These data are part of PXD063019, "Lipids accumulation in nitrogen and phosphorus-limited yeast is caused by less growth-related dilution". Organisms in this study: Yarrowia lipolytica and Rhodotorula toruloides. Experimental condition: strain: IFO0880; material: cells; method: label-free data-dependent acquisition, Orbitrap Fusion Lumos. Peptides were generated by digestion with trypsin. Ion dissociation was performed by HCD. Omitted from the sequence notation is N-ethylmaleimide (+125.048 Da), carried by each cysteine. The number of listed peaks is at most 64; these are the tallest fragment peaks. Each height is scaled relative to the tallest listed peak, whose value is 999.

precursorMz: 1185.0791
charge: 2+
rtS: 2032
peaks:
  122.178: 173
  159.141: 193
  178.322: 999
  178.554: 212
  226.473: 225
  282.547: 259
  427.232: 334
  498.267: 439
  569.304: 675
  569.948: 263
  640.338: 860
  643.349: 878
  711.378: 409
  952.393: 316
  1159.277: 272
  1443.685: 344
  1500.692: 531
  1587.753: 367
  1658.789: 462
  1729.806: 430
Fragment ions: {"b(6)": 427.232, "b(7)": 498.267, "b(8)": 569.304, "b(9)": 640.338, "y(6)": 643.349, "b(10)": 711.378, "y(16)": 1443.685, "y(17)": 1500.692, "y(18)": 1587.753, "y(19)": 1658.789, "y(20)": 1729.806}
Possible sequences:
1) AAAAAAAAAAASGGANGGSGAQTPTQAAR: high
Modified residues: none
Calculated mass: 2368.1480 Da
Precursor error: -1.8 ppm
Explained intensity: 66%
Observed mass: 2368.144 Da
Order taken from the database: G14-T23, P24-R29